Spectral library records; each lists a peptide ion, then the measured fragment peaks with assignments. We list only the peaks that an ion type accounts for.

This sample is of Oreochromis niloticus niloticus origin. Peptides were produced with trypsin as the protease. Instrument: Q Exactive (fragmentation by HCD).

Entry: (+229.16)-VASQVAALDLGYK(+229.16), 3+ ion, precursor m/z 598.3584
[101.072, 82](imm Q) [136.076, 332](imm Y) [143.082, 57](int. AA)
[157.134, 77](int. AL-28) [171.113, 70](int. VA) [185.129, 82](int. AL)
[201.124, 111](int. LD-28) [229.119, 112](int. LD) [230.171, 543](cleaved tag)
[300.156, 134](int. ALD) [301.244, 23](a1) [329.239, 102](b1)
[371.194, 84](int. AALD) [376.277, 704](y1) [400.277, 116](b2)
[469.298, 54](b3-18) [487.308, 96](b3) [539.340, 380](y2)
[587.372, 83](a4) [596.362, 914](y3) [615.368, 999](b4)
[686.442, 64](a5) [709.447, 217](y4) [714.437, 388](b5)
[785.473, 313](b6) [824.475, 206](y5) [856.511, 312](b7)
[937.555, 55](y6) [1084.622, 132](b9)
Confidence: 0.99

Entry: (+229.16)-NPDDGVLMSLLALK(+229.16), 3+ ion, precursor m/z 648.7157
[104.053, 358](imm M) [157.134, 35](int. LA-28) [173.129, 52](int. SL-28)
[183.113, 13](int. SL-18) [185.129, 41](int. LA) [199.181, 32](int. LL-28)
[201.070, 117](int. MS-18) [201.124, 75](int. SL) [217.137, 36](int. LM-28)
[219.080, 67](int. MS) [227.176, 30](int. LL) [230.170, 262](cleaved tag)
[245.133, 48](int. LM) [314.154, 369](int. LMS-18) [332.165, 50](int. LMS)
[344.214, 140](b1) [376.276, 766](y1) [489.361, 670](y2)
[556.294, 55](b3) [560.398, 678](y3) [671.321, 161](b4)
[673.482, 375](y4) [728.343, 367](b5) [786.565, 55](y5)
[799.416, 111](a6) [809.402, 25](b6-18) [827.411, 999](b6)
[873.597, 69](y6) [940.495, 366](b7) [1004.643, 15](y7)
[1071.536, 32](b8) [1140.559, 218](b9-18) [1158.565, 56](b9)
Confidence: 0.99

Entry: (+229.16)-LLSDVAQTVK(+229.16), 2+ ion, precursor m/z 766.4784
[101.072, 45](imm Q) [230.171, 999](cleaved tag) [315.260, 255](a1)
[343.255, 459](b1) [376.276, 349](y1) [428.345, 25](a2)
[456.339, 145](b2) [475.345, 75](y2) [543.371, 43](b3)
[576.394, 107](y3) [658.399, 250](b4) [704.452, 51](y4)
[757.470, 143](b5) [775.490, 103](y5) [828.505, 66](b6)
[874.557, 93](y6) [956.562, 49](b7) [989.586, 23](y7)
[1039.602, 30](b8-18) [1057.611, 47](b8) [1076.616, 93](y8)
[1138.670, 24](b9-18) [1189.699, 82](y9)
Confidence: 0.99

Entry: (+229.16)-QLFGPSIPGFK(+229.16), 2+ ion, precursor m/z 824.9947
[101.071, 66](imm Q) [120.081, 224](imm F) [155.081, 52](int. GP)
[183.149, 53](int. IP-28) [211.144, 30](int. IP) [230.170, 999](cleaved tag)
[330.233, 144](a1) [358.229, 427](b1) [376.275, 315](y1)
[443.318, 73](a2) [471.313, 258](b2) [580.365, 39](y3)
[590.386, 48](a3) [618.381, 166](b3) [675.403, 125](b4)
[677.418, 664](y4) [816.480, 35](precursor-17^2) [841.475, 40](b6-18)
[859.489, 105](b6) [944.576, 60](a7) [954.561, 41](b7-18)
[972.572, 99](b7) [974.586, 65](y7) [1031.608, 74](y8)
[1178.667, 61](y9)
Confidence: 0.99

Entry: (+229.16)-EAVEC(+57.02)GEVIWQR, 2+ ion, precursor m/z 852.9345
[101.072, 95](imm Q) [102.056, 89](imm E) [112.087, 109](imm R-17)
[133.043, 91](imm C(cam)) [158.093, 126](y1-17) [159.092, 345](imm W)
[175.119, 772](y1) [230.171, 999](cleaved tag) [286.151, 131](y2-17)
[315.146, 94](int. WQ) [331.218, 335](a1) [347.102, 81](int. EC(+57.02)G)
[359.213, 523](b1) [402.257, 77](a2) [430.250, 346](b2)
[472.231, 129](y3-17) [489.257, 120](y3) [501.324, 84](a3)
[529.320, 256](b3) [658.365, 212](b4) [701.414, 145](y5)
[818.392, 91](b5) [844.423, 121](precursor-17^2) [875.417, 106](b6)
[887.474, 113](y7) [1004.458, 327](b7) [1047.504, 129](y8)
[1103.524, 159](b8) [1176.538, 94](y9) [1216.610, 155](b9)
[1275.609, 98](y10) [1346.654, 163](y11) [1347.662, 180](y11 iso1)
Confidence: 0.99